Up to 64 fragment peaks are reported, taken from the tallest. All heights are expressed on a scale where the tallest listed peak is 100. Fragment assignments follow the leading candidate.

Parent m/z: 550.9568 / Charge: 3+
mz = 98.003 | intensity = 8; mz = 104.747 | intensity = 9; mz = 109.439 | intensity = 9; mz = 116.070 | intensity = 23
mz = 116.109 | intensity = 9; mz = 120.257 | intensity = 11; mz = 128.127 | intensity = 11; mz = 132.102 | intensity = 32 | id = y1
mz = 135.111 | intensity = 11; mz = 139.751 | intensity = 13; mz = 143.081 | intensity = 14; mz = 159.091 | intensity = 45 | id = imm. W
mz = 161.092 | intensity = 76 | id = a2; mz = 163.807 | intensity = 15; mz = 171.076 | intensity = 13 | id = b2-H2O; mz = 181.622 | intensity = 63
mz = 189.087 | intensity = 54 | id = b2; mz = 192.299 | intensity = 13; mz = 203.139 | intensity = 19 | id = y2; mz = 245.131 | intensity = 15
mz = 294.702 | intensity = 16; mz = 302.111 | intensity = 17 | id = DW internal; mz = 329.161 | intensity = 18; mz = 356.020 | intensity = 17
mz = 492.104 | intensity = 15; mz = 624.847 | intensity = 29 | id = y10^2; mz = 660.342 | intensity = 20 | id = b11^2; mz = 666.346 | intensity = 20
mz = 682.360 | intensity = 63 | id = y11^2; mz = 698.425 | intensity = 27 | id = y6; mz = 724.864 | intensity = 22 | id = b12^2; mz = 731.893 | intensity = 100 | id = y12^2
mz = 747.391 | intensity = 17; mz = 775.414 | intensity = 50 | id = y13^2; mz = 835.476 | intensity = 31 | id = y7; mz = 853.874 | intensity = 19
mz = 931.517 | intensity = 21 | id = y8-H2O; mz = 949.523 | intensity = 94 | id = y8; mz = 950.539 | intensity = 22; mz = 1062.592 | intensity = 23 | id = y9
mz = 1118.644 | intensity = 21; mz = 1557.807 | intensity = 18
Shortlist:
1. TSVDWINHRPIEAL (0.99)
Chemical formula: C74H115N21O22 | Monoisotopic mass: 1649.8526 Da | Mass error: -2.4 ppm | Explained intensity: 64% | Backbone bonds with an ion: 11 of 13 | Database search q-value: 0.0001 | Neutral mass: 1649.849 Da | Order taken from the database: R9-I11

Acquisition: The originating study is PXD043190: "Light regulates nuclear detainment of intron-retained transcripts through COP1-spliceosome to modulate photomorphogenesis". Origin (species): Arabidopsis thaliana. Recorded for this sample: genotype: DCS1 overexpression (YFP tag); treatment: immunoprecipitation bait DCS1 (YFP tag). The digesting enzyme was trypsin. Fragmentation by HCD; spectra measured on Orbitrap Fusion.